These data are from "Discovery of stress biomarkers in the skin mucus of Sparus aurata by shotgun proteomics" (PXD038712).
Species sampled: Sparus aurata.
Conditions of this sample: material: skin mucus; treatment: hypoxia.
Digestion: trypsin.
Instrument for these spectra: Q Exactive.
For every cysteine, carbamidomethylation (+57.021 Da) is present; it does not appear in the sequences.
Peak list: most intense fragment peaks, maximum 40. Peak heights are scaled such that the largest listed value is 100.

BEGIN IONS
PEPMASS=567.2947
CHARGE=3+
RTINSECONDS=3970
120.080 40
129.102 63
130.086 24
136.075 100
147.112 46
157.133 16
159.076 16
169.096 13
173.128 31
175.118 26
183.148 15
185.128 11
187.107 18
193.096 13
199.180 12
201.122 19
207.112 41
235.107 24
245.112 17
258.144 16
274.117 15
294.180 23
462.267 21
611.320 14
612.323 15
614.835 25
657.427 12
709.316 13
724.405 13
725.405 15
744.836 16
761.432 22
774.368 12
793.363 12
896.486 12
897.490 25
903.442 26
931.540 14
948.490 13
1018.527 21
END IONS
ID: SGVNNPLAQADWATKK
Posterior probability: 0.60
Measured neutral mass: 1698.862 Da
Peak identities: 147.11 [y1+ +K] | 1018.53 [y9+] | 614.84 [y11++ +PL] | 129.10 [y1-H2O+] | 130.09 [y1-NH3+]